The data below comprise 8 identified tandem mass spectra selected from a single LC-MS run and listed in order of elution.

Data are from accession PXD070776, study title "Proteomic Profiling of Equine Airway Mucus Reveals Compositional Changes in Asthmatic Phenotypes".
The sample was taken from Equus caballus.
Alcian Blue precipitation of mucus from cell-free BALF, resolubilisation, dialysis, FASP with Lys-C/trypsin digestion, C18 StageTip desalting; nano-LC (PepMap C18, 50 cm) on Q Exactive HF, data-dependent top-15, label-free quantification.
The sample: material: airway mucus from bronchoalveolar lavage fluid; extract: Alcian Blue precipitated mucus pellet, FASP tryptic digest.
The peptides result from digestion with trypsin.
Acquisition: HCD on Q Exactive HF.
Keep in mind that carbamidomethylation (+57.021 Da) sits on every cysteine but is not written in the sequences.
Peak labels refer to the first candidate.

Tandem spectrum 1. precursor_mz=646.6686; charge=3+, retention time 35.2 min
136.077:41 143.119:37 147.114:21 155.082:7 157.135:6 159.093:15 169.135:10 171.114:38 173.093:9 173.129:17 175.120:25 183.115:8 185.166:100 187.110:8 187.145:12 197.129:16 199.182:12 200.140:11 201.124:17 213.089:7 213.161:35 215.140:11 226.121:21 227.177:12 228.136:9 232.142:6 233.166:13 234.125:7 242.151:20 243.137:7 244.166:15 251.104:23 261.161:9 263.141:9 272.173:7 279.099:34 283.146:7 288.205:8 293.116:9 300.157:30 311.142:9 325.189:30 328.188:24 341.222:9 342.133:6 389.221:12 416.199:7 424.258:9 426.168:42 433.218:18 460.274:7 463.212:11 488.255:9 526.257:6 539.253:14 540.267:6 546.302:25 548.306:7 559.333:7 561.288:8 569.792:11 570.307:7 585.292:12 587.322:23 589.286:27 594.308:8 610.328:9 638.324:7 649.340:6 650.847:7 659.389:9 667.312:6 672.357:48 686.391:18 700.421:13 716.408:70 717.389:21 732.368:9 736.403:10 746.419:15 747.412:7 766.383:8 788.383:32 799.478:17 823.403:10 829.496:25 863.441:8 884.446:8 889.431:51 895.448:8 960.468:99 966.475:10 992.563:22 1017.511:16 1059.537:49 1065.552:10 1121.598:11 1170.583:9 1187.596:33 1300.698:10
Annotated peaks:
m/z 175.120: y1
m/z 589.286: y5
m/z 788.383: y7
m/z 889.431: y8
m/z 960.468: y9
m/z 1059.537: y10
m/z 1187.596: y11
m/z 594.308: y11^2
m/z 650.847: y12^2
m/z 213.161: b2
m/z 328.188: b3
m/z 638.324: b5
m/z 585.292: y11-H2O^2
m/z 185.166: a2
m/z 610.328: a5
m/z 341.222: LQV internal
m/z 389.221: FLQ internal
m/z 426.168: DYF internal
m/z 539.253: DYFL internal
m/z 136.077: immonium Y
Possible sequences: {"LVDYFLQVATAQGGHYR": "99%"}
Modifications: none | Formula: C89H132N24O25 | Theoretical neutral mass: 1936.9795 Da | Explained intensity: 36% | Backbone bonds with an ion: 10 of 16 | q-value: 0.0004 | Source protein: Alpha-mannosidase (MAN2B1, A0A3Q2L4I6) | Position in protein: 293-309

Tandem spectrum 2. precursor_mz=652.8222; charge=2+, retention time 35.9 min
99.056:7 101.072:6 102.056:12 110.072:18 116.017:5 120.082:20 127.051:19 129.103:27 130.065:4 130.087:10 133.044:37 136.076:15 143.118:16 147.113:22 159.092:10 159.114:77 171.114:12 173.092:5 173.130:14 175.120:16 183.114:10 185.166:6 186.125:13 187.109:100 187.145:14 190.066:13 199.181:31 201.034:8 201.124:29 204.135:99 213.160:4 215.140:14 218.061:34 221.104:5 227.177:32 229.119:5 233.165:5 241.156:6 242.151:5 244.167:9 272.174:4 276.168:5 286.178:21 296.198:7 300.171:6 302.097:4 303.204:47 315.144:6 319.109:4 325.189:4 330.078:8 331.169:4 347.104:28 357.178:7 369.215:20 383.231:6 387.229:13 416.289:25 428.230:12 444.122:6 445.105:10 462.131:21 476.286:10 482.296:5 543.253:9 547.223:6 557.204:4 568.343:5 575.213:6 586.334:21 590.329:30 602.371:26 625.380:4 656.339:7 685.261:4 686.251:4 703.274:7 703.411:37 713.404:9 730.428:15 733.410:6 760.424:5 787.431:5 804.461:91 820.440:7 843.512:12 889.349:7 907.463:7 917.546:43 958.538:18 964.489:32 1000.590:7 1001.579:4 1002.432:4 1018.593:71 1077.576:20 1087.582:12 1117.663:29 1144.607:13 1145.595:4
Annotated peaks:
m/z 147.113: y1
m/z 204.135: y2
m/z 303.204: y3
m/z 416.289: y4
m/z 602.371: y5
m/z 730.428: y6
m/z 843.512: y7
m/z 958.538: y8
m/z 1087.582: y9
m/z 1144.607: y10
m/z 218.061: b2
m/z 347.104: b3
m/z 462.131: b4
m/z 575.213: b5
m/z 703.274: b6
m/z 889.349: b7
m/z 1002.432: b8
m/z 129.103: y1-H2O
m/z 130.087: y1-NH3
m/z 186.125: y2-H2O
m/z 187.109: y2-NH3
m/z 286.178: y3-NH3
m/z 713.404: y6-NH3
m/z 444.122: b4-H2O
m/z 557.204: b5-H2O
m/z 685.261: b6-H2O
m/z 686.251: b6-NH3
m/z 133.044: a1
m/z 190.066: a2
m/z 319.109: a3
m/z 547.223: a5
m/z 302.097: GED internal
m/z 357.178: DLQ internal
m/z 428.230: LQW internal
m/z 101.072: immonium Q
m/z 102.056: immonium E
m/z 159.092: immonium W
Possible sequences: {"CGEDLQWLVGK": "99%"}
Modifications: only the fixed ones | Formula: C57H89N15O18S | Theoretical neutral mass: 1303.6231 Da | Explained intensity: 42% | Backbone bonds with an ion: 10 of 10 | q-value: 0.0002 | Source protein: Complement component C7 (C7, A0A9L0TLN0) | Position in protein: 826-836

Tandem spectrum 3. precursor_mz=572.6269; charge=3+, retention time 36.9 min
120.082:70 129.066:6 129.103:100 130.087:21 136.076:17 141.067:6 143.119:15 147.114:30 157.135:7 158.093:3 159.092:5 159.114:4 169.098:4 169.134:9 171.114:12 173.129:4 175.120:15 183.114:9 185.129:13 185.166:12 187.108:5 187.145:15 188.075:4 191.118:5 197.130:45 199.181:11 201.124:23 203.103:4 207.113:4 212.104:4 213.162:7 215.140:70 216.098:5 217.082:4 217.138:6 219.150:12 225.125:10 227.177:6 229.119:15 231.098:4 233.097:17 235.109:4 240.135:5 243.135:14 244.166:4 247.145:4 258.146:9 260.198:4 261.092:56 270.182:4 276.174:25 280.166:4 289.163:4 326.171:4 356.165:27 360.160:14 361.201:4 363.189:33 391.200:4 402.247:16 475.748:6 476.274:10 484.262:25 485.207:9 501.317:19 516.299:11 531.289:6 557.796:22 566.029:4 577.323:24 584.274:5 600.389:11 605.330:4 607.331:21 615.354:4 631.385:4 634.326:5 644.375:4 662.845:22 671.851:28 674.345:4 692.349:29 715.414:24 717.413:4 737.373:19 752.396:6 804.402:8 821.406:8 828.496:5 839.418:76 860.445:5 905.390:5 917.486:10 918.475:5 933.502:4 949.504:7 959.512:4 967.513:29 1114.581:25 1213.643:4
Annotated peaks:
m/z 147.114: y1
m/z 363.189: y3
m/z 476.274: y4
m/z 577.323: y5
m/z 289.163: y5^2
m/z 692.349: y6
m/z 839.418: y7
m/z 967.513: y8
m/z 484.262: y8^2
m/z 1114.581: y9
m/z 557.796: y9^2
m/z 1213.643: y10
m/z 607.331: y10^2
m/z 671.851: y11^2
m/z 737.373: y12^2
m/z 243.135: b2
m/z 129.103: y1-H2O
m/z 130.087: y1-NH3
m/z 258.146: y2-H2O
m/z 674.345: y6-H2O
m/z 821.406: y7-H2O
m/z 949.504: y8-H2O
m/z 475.748: y8-NH3^2
m/z 662.845: y11-H2O^2
m/z 225.125: b2-H2O
m/z 356.165: b3-H2O
m/z 485.207: b4-H2O
m/z 584.274: b5-H2O
m/z 215.140: a2
m/z 173.129: IS-CO internal
m/z 183.114: IS-H2O internal
m/z 201.124: IS internal
m/z 217.082: DT internal
m/z 219.150: VF-CO internal
m/z 229.119: EV internal
m/z 233.097: ME-CO internal
m/z 247.145: VF internal
m/z 261.092: ME internal
m/z 276.174: FK internal
m/z 360.160: MEV internal
m/z 391.200: KFD internal
m/z 120.082: immonium F
Possible sequences: {"ELMEVFKFDTISEK": "99%"}
Modifications: none | Formula: C78H122N16O25S | Theoretical neutral mass: 1714.8488 Da | Explained intensity: 68% | Backbone bonds with an ion: 11 of 13 | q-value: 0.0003 | Source protein: Antithrombin-III (SERPINC1, A0A9L0S3J2) | Position in protein: 195-208

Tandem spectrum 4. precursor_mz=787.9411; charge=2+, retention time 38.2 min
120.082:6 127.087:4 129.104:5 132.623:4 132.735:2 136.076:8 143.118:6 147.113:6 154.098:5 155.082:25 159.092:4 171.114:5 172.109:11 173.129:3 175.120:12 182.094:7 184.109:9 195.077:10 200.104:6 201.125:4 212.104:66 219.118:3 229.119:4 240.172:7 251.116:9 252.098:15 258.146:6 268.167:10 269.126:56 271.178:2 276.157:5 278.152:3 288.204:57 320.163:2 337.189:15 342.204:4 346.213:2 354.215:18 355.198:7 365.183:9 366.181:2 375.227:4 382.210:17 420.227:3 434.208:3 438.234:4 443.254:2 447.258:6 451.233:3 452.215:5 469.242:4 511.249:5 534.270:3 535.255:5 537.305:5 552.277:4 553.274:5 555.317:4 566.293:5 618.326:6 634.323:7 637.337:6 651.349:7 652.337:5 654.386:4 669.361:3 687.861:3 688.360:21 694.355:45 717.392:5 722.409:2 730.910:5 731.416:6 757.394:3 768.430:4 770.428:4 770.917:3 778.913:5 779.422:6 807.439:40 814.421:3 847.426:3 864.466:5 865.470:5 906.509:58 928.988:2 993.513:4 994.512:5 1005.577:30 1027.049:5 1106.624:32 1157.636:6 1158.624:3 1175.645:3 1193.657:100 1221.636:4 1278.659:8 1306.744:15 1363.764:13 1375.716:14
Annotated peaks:
m/z 175.120: y1
m/z 288.204: y2
m/z 566.293: y4
m/z 637.337: y5
m/z 694.355: y6
m/z 807.439: y7
m/z 906.509: y8
m/z 1005.577: y9
m/z 1106.624: y10
m/z 1193.657: y11
m/z 1306.744: y12
m/z 1363.764: y13
m/z 730.910: y14^2
m/z 212.104: b2
m/z 269.126: b3
m/z 382.210: b4
m/z 469.242: b5
m/z 669.361: b7
m/z 768.430: b8
m/z 271.178: y2-NH3
m/z 1175.645: y11-H2O
m/z 195.077: b2-NH3
m/z 251.116: b3-H2O
m/z 252.098: b3-NH3
m/z 365.183: b4-NH3
m/z 451.233: b5-H2O
m/z 452.215: b5-NH3
m/z 552.277: b6-H2O
m/z 651.349: b7-H2O
m/z 652.337: b7-NH3
m/z 184.109: a2
m/z 354.215: a4
m/z 779.422: prec-NH3^2
m/z 127.087: PG-CO internal
m/z 143.118: GI-CO internal
m/z 155.082: PG internal
m/z 171.114: GI internal
m/z 173.129: IS-CO internal
m/z 201.125: IS internal
m/z 229.119: DL internal
m/z 258.146: GIS internal
m/z 268.167: PGI internal
m/z 355.198: PGIS internal
m/z 555.317: PGISTV internal
m/z 136.076: immonium Y
m/z 731.416: y14^2 13C
Possible sequences: {"NPGISTVVLGAYDLR": "90%"}
Modifications: none | Formula: C70H115N19O22 | Theoretical neutral mass: 1573.8464 Da | Explained intensity: 73% | Backbone bonds with an ion: 13 of 14 | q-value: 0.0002 | Source protein: Azurocidin (AZU1, A0A3Q2HZX9) | Position in protein: 73-87

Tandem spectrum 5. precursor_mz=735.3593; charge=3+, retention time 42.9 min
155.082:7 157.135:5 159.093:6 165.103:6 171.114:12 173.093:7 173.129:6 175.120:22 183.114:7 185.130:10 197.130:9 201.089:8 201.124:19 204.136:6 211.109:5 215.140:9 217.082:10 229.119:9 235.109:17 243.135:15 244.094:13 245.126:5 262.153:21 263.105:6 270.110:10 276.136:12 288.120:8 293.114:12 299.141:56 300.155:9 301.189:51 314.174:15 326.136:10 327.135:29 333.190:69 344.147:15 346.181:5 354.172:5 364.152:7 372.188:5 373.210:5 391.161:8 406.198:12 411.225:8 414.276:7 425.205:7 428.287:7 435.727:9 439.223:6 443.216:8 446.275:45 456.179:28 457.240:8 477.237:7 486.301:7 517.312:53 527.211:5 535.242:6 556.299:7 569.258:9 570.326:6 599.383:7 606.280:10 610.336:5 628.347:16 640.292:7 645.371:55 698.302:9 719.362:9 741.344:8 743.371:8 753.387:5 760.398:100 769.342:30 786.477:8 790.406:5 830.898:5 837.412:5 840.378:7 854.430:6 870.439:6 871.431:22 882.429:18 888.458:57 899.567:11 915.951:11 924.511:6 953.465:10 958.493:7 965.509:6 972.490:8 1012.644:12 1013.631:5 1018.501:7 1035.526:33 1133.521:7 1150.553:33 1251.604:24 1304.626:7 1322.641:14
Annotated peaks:
m/z 175.120: y1
m/z 262.153: y2
m/z 333.190: y3
m/z 446.275: y4
m/z 517.312: y5
m/z 645.371: y6
m/z 760.398: y7
m/z 888.458: y8
m/z 1035.526: y9
m/z 1150.553: y10
m/z 1251.604: y11
m/z 1322.641: y12
m/z 327.135: b2
m/z 456.179: b3
m/z 569.258: b4
m/z 698.302: b5
m/z 769.342: b6
m/z 882.429: b7
m/z 953.465: b8
m/z 245.126: y2-NH3
m/z 628.347: y6-NH3
m/z 743.371: y7-NH3
m/z 372.188: y7-NH3^2
m/z 871.431: y8-NH3
m/z 435.727: y8-H2O^2
m/z 1018.501: y9-NH3
m/z 1133.521: y10-NH3
m/z 1304.626: y12-H2O
m/z 299.141: a2
m/z 741.344: a6
m/z 854.430: a7
m/z 155.082: AT-H2O internal
m/z 157.135: AL-CO internal
m/z 173.093: AT internal
m/z 185.130: AL internal
m/z 201.089: EA internal
m/z 215.140: EL-CO internal
m/z 217.082: TD internal
m/z 235.109: DF-CO internal
m/z 243.135: EL internal
m/z 244.094: QD internal
m/z 263.105: DF internal
m/z 270.110: ATD-H2O internal
m/z 276.136: FQ internal
m/z 288.120: ATD internal
m/z 293.114: YE internal
m/z 314.174: LEA internal
m/z 364.152: TDF internal
m/z 391.161: DFQ internal
m/z 406.198: YEL internal
m/z 443.216: ELEA internal
m/z 535.242: YELE internal
Possible sequences: {"YYELEALATDFQDQAIASR": "99%"}
Modifications: none | Formula: C98H146N24O34 | Theoretical neutral mass: 2203.0433 Da | Explained intensity: 71% | Backbone bonds with an ion: 17 of 18 | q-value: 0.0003 | Source protein: Corticosteroid-binding globulin (SERPINA6, F7DRS2) | Position in protein: 149-167

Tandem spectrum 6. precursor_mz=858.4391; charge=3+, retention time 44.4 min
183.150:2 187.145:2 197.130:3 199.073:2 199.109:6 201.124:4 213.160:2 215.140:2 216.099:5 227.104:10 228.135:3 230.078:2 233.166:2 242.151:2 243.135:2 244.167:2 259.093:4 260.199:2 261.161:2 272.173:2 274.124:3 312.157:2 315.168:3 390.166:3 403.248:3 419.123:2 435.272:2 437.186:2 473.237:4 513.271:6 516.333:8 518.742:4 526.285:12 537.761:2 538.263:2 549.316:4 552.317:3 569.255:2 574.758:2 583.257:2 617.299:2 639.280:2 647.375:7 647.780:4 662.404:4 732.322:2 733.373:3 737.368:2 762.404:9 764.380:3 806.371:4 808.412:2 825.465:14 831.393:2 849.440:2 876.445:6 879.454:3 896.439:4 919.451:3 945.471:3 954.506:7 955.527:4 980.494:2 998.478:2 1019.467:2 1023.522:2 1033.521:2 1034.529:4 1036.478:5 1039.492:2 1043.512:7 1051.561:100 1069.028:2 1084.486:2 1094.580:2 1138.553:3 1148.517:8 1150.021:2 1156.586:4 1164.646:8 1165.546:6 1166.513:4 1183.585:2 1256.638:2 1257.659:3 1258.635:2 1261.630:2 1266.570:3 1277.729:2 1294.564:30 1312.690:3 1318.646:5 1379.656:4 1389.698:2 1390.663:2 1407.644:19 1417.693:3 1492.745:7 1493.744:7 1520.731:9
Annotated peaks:
m/z 260.199: y2
m/z 733.373: y7
m/z 896.439: y8
m/z 1043.512: y9
m/z 1156.586: y10
m/z 1312.690: y12
m/z 806.371: b6
m/z 919.451: b7
m/z 1148.517: b9
m/z 574.758: b9^2
m/z 1261.630: b10
m/z 1318.646: b11
m/z 1417.693: b12
m/z 998.478: b17-NH3^2
m/z 1389.698: a12
Possible sequences: {"EREEYVLNDIGVIFYGDVSDIK": "90%"}
Modifications: none | Formula: C116H177N27O39 | Theoretical neutral mass: 2572.2697 Da | Explained intensity: 11% | Backbone bonds with an ion: 10 of 21 | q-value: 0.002 | Source protein: Coagulation factor XIII A chain (F13A1, F6UZI2) | Position in protein: 201-222

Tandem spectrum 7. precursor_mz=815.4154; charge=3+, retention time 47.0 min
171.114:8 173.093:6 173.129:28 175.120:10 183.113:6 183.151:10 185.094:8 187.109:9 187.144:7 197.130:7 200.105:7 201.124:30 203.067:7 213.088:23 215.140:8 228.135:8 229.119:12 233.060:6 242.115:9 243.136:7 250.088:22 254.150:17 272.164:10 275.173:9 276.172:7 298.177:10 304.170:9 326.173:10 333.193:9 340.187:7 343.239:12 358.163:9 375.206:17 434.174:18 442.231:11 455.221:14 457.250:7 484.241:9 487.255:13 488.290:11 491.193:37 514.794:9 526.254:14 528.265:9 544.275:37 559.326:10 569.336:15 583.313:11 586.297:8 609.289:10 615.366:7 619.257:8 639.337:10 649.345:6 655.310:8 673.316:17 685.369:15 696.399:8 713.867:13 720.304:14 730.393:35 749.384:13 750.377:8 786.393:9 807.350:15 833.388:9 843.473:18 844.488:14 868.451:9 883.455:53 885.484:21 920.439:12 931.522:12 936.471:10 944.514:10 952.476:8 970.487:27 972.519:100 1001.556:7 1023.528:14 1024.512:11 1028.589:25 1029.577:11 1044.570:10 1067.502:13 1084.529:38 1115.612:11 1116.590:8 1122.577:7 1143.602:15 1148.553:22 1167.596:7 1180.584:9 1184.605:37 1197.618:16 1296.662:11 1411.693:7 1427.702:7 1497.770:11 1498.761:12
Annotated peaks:
m/z 275.173: y2
m/z 487.255: y4
m/z 544.275: y5
m/z 673.316: y6
m/z 786.393: y7
m/z 883.455: y8
m/z 442.231: y8^2
m/z 970.487: y9
m/z 1084.529: y10
m/z 1197.618: y11
m/z 201.124: b2
m/z 807.350: b8
m/z 920.439: b9
m/z 1148.553: b11
m/z 655.310: y6-H2O
m/z 952.476: y9-H2O
m/z 1067.502: y10-NH3
m/z 1180.584: y11-NH3
m/z 868.451: y16-NH3^2
m/z 183.113: b2-H2O
m/z 173.129: a2
m/z 298.177: SPL internal
m/z 340.187: PLE internal
m/z 609.289: PLEGPD internal
Possible sequences: {"VTSEGFADILDVLNSPLEGPDQK": "99%"}
Modifications: none | Formula: C107H170N26O39 | Theoretical neutral mass: 2443.2118 Da | Explained intensity: 30% | Backbone bonds with an ion: 13 of 22 | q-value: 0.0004

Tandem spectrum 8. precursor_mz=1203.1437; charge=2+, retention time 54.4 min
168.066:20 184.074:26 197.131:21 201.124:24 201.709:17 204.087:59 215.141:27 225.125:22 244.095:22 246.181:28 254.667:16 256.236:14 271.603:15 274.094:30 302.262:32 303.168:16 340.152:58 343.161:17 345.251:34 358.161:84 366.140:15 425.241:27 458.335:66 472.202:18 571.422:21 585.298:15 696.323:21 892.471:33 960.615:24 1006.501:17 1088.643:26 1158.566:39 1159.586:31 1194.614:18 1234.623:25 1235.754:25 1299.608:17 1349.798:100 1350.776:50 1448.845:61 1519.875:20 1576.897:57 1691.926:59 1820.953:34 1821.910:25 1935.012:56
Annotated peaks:
m/z 246.181: y2
m/z 345.251: y3
m/z 458.335: y4
m/z 571.422: y5
m/z 960.615: y8
m/z 1235.754: y10
m/z 1349.798: y11
m/z 1448.845: y12
m/z 1519.875: y13
m/z 1576.897: y14
m/z 1691.926: y15
m/z 1820.953: y16
m/z 1935.012: y17
m/z 358.161: b3
m/z 585.298: b5
m/z 225.125: b2-H2O
m/z 340.152: b3-H2O
m/z 696.323: b6-H2O
m/z 1299.608: b12-H2O
m/z 215.141: a2
m/z 1194.614: prec-NH3^2
m/z 244.095: NE internal
m/z 343.161: DIN internal
m/z 472.202: DINE internal
Possible sequences: {"ELDINEDGAVNFQEFLILVVK": "99%"}
Modifications: none | Formula: C110H173N25O35 | Theoretical neutral mass: 2404.2526 Da | Explained intensity: 61% | Backbone bonds with an ion: 14 of 20 | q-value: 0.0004